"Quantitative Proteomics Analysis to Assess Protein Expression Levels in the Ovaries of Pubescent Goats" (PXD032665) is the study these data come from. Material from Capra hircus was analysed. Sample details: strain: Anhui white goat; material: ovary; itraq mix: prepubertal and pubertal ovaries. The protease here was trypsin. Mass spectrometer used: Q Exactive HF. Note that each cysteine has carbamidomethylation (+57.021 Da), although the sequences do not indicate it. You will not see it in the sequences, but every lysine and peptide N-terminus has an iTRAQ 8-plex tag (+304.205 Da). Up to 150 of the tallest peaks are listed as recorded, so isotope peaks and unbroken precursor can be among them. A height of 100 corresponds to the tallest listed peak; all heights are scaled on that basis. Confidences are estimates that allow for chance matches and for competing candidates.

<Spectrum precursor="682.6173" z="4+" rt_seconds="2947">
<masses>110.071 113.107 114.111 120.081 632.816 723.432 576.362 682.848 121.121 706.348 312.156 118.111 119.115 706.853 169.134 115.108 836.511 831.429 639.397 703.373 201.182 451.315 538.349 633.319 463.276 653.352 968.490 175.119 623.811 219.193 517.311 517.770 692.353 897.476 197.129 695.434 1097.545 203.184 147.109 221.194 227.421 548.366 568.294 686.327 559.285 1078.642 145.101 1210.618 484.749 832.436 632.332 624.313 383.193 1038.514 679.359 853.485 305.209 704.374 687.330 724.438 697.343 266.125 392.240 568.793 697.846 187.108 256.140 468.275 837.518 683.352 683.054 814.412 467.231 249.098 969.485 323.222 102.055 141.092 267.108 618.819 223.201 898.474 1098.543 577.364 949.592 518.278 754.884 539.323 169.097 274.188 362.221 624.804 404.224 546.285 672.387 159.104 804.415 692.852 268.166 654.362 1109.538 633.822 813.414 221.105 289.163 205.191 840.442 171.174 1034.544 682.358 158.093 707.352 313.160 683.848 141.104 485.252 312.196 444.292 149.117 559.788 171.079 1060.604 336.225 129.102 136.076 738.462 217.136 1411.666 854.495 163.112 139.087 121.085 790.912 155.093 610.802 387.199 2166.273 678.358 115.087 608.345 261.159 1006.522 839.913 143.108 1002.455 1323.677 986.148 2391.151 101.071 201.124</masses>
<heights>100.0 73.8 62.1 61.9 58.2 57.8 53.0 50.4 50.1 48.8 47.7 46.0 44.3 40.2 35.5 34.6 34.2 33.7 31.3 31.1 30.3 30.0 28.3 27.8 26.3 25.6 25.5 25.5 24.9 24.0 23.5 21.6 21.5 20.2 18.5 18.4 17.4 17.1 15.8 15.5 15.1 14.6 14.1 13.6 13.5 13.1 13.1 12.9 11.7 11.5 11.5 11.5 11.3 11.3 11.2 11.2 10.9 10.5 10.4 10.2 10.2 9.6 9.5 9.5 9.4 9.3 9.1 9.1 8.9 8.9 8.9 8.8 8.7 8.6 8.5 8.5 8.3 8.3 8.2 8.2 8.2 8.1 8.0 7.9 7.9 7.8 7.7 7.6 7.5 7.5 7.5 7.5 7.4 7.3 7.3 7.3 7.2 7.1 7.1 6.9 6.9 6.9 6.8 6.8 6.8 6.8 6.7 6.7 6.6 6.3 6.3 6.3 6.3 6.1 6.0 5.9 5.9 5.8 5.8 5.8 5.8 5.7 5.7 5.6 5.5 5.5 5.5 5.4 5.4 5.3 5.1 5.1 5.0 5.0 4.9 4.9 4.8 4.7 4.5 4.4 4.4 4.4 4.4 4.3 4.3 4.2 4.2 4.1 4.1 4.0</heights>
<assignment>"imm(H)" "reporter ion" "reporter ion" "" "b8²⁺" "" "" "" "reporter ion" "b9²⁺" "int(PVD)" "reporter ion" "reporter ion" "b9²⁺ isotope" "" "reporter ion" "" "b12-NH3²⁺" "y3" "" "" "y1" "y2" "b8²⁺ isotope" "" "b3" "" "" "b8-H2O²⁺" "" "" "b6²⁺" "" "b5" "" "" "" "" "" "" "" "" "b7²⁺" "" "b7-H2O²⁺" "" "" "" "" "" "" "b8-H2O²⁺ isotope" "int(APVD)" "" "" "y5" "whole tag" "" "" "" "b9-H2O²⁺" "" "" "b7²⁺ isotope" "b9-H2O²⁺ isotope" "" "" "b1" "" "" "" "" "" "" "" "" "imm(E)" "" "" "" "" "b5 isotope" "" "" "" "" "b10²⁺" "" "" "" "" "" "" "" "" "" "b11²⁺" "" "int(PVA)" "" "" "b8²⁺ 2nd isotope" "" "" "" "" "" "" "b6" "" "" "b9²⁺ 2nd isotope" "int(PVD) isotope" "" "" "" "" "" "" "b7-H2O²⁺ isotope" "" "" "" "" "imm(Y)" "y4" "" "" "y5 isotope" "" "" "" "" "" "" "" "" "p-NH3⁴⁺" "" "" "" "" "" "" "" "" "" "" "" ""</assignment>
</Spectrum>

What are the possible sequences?
YANPFHTEFPVAPVDVTSK 0.99

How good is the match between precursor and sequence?
Expected m/z 682.6205; deviation -4.7 ppm.

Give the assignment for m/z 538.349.
The ion observed at m/z 538.349 is y2. It represents the last 2 residues (SK), charge 1+.

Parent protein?
Uncharacterized protein (A0A452DQ73), residues 82 to 100; number of other genes with the same peptide: 1.